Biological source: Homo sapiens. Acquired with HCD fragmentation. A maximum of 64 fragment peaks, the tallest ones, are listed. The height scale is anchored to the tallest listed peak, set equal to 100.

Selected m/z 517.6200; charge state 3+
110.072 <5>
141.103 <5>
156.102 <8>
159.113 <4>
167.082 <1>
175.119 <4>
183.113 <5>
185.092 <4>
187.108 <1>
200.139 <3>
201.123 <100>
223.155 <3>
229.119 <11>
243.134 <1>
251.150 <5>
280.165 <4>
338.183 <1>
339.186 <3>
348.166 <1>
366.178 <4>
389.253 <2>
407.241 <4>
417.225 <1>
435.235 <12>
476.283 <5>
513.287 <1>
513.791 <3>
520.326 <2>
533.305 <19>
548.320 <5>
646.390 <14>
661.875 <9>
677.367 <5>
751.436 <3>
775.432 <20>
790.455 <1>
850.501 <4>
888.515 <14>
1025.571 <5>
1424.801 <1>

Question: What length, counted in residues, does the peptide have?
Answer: Its length is 14 residues.

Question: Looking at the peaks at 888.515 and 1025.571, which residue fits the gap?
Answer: The spacing comes out at 137.056. That corresponds to histidine (H), residue mass 137.059.

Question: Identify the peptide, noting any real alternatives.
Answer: DIPSIHIELGSTLR
Reliability: good, 90%

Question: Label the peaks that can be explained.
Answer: 175.119 y1+ | 389.253 y3+ | 476.283 y4+ | 533.305 y5+ | 646.390 y6+ | 775.432 y7+ | 888.515 y8+ | 1025.571 y9+ | 513.287 y9++ | 661.875 y12++ | 229.119 b2+ | 201.123 a2+ | 167.082 internal-PS-H2O | 185.092 internal-PS | 223.155 internal-IH-CO | 243.134 internal-IE | 251.150 internal-IH | 338.183 internal-SIH | 435.235 internal-PSIH | 548.320 internal-PSIHI | 677.367 internal-PSIHIE | 110.072 Imm-H